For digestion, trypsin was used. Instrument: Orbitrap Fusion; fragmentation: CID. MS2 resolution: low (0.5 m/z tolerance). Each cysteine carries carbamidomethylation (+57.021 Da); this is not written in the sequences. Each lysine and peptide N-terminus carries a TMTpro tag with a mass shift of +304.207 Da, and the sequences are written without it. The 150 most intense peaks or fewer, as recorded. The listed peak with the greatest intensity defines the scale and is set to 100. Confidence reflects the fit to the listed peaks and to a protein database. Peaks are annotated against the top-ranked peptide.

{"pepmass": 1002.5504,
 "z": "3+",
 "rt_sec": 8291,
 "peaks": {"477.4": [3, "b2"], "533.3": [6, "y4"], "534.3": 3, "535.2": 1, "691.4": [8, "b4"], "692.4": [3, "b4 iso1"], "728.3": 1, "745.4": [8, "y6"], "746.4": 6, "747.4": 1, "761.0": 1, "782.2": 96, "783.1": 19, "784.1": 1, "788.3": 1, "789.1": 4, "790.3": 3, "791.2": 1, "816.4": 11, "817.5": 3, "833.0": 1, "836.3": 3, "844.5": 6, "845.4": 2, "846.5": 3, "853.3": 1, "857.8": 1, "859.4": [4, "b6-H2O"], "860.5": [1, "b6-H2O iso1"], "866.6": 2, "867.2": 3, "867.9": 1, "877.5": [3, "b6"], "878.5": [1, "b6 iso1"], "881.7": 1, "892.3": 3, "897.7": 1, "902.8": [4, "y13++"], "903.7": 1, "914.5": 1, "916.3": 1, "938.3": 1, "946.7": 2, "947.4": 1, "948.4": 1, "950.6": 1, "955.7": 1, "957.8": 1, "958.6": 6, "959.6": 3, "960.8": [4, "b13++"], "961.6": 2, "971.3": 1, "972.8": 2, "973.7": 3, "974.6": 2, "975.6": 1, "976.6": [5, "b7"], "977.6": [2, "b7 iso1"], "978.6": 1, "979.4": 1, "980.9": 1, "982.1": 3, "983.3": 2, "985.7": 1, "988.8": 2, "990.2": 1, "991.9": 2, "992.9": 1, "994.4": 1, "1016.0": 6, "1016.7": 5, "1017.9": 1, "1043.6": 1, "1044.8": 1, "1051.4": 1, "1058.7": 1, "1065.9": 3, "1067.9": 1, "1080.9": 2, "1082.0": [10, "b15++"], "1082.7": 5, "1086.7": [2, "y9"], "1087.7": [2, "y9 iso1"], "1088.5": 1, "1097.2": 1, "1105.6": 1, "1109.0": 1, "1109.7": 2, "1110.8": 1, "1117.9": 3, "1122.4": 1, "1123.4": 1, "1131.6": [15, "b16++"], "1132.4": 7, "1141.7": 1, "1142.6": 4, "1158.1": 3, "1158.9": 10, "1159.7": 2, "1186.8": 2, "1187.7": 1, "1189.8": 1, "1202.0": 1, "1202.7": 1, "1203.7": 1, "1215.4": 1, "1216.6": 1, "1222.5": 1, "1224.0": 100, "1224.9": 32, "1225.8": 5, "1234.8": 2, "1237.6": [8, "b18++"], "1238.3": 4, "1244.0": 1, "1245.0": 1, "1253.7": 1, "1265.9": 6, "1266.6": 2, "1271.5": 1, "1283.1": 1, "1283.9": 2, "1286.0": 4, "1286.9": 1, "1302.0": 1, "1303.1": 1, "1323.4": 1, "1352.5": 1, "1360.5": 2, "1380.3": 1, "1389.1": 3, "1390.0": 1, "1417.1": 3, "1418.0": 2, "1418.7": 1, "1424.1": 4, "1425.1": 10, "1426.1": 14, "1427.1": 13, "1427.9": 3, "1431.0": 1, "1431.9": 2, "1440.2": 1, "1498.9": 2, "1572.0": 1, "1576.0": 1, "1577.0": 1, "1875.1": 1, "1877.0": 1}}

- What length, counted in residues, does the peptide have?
  Its length is 22 residues.

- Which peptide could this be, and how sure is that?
  GDVDVSVPEVEGKLEVPDMNIR (confident, 99%)

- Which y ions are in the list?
  y4, y6, y9 and y13.

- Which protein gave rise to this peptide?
  Neuroblast differentiation-associated protein AHNAK (AHNAK, Q09666), residues 2469 to 2490.